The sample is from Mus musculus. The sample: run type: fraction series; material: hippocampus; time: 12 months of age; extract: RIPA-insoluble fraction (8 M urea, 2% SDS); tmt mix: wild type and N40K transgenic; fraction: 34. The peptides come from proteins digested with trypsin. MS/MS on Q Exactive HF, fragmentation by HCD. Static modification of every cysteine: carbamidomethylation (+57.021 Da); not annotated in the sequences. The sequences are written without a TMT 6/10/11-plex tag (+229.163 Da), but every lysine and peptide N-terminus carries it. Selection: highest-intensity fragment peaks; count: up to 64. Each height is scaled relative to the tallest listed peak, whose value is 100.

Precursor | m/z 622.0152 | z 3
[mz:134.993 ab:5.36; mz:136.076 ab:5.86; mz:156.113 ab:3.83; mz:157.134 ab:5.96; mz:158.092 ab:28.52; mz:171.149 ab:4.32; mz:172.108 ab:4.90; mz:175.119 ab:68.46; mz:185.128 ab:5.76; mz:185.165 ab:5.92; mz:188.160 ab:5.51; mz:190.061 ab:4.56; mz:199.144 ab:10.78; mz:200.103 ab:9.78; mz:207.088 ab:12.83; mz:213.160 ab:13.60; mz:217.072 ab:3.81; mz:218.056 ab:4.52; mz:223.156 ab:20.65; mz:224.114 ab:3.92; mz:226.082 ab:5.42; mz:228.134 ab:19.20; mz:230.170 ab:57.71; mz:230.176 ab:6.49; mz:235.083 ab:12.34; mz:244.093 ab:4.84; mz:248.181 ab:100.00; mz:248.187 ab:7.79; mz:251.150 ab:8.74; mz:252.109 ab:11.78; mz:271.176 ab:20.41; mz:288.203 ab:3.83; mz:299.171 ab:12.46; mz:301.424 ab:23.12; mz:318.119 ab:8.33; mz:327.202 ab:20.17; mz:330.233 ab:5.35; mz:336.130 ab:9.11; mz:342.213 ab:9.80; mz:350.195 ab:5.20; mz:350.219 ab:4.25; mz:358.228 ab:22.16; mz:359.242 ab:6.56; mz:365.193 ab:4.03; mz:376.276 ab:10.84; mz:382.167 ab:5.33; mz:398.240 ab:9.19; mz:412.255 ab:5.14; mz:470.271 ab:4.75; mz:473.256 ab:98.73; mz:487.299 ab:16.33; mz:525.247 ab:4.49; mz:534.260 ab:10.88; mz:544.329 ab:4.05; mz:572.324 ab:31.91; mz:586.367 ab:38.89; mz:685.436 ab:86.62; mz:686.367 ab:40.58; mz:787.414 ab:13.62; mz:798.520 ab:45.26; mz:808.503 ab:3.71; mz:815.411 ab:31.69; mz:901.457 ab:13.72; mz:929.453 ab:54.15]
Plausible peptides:
- QDVNENHIVVQALR - near certain
Calculated monoisotopic mass: 1863.0165 Da
Mass error: +3.9 ppm
Intensity explained: 78%
Bond coverage: 13 of 13
Source protein: Cytoplasmic dynein 2 heavy chain 1 (Dync2h1, Q45VK7)
Residues: 1890-1903
Species: Mus musculus
Measured neutral mass: 1863.024 Da
Fragment assignments: 157.134 -> internal AL-CO, 158.092 -> y1-NH3, 171.149 -> internal VV-CO, 172.108 -> internal QA-CO, 175.119 -> y1, 185.128 -> internal AL, 185.165 -> internal IV-CO, 199.144 -> internal VV, 200.103 -> internal QA, 213.160 -> internal IV, 223.156 -> internal HI-CO, 224.114 -> internal NH-CO, 226.082 -> internal NE-H2O, 228.134 -> internal VQ, 230.170 -> intact tag, 244.093 -> internal NE, 251.150 -> internal HI, 252.109 -> internal NH, 271.176 -> y2-NH3, 288.203 -> y2, 299.171 -> internal VQA, 327.202 -> internal VVQ, 330.233 -> a1, 342.213 -> y3-NH3, 350.219 -> internal HIV, 358.228 -> b1, 359.242 -> y3, 365.193 -> internal NHI, 398.240 -> internal VVQA, 412.255 -> internal VQAL, 470.271 -> y4-NH3, 473.256 -> b2, 487.299 -> y4, 525.247 -> b7-NH3 2+, 544.329 -> a3, 572.324 -> b3, 586.367 -> y5, 685.436 -> y6, 686.367 -> b4, 787.414 -> a5, 798.520 -> y7, 815.411 -> b5, 901.457 -> a6, 929.453 -> b6